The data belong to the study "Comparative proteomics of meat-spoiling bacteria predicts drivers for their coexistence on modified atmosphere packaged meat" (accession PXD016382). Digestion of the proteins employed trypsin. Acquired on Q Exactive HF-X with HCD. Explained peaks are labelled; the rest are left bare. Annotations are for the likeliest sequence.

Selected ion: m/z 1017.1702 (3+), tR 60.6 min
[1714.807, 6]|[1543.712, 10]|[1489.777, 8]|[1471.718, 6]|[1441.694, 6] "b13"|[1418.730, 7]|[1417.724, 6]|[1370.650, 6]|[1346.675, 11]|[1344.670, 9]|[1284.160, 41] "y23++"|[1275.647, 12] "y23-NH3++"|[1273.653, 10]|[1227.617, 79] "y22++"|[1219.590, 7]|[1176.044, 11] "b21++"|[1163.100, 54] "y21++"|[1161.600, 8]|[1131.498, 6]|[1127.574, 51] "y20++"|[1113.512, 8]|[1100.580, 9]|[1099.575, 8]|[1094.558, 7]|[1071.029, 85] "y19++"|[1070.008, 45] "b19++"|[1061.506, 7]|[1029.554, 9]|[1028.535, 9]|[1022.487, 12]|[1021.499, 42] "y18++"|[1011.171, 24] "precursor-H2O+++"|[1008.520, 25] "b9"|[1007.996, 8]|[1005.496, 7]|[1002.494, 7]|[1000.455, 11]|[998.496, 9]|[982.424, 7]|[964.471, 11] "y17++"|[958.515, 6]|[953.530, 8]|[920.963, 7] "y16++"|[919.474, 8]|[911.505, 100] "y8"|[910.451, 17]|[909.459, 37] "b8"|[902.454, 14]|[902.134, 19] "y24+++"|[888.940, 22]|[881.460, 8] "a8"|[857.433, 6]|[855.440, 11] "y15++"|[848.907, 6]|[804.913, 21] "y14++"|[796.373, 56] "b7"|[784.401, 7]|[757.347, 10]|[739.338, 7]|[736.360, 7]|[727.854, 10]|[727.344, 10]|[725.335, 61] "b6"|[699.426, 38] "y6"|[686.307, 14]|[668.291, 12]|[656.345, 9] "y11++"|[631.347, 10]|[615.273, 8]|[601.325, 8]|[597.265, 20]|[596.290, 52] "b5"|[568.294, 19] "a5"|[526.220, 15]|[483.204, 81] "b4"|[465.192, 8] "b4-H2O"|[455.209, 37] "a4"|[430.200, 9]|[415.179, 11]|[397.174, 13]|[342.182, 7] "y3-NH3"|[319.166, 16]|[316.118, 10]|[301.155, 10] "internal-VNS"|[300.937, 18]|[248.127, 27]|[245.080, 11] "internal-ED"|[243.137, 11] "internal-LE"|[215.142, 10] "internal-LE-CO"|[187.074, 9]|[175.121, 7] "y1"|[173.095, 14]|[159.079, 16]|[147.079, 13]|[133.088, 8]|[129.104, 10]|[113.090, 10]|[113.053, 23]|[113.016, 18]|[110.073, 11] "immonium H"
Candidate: [Gln->pyro-Glu]-QFSHLEAIVNSMTPAEREDPDLINPSR
Probability correct: 99%
Also possible: none in contention
Chemical formula: C131H205N37O45S; Mass error: +9.1 ppm; Cleavages seen: 15 of 26; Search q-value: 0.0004; Precursor neutral mass: 3048.489 Da; Order not fixed by the main ion series: Q1-S3, P14-E16, R17-D19, P20-D21, L22-S26